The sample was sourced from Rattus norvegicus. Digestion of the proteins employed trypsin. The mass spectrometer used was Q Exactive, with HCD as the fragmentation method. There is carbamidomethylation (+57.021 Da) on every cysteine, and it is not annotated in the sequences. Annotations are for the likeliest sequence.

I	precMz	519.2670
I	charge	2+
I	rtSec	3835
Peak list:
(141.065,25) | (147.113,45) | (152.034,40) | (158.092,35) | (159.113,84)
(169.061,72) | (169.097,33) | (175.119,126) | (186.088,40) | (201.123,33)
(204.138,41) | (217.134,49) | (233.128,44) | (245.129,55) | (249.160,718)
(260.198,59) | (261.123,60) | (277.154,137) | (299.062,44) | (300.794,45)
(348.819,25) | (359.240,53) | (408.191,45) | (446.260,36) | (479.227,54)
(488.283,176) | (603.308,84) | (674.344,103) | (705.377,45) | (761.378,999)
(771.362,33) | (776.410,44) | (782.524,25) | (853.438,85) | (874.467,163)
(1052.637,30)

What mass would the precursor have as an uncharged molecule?
It comes to 1036.519 Da, via (m/z − 1.00728) × 2.

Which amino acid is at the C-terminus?
Arginine, symbol R.

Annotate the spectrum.
y1 175.119; y3 359.240; y4 488.283; y5 603.308; y6 674.344; y7 761.378; y8 874.467; b2 277.154; y1-17 158.092; a2 249.160; internal-LS 201.123

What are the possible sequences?
YLSADEALR, 99%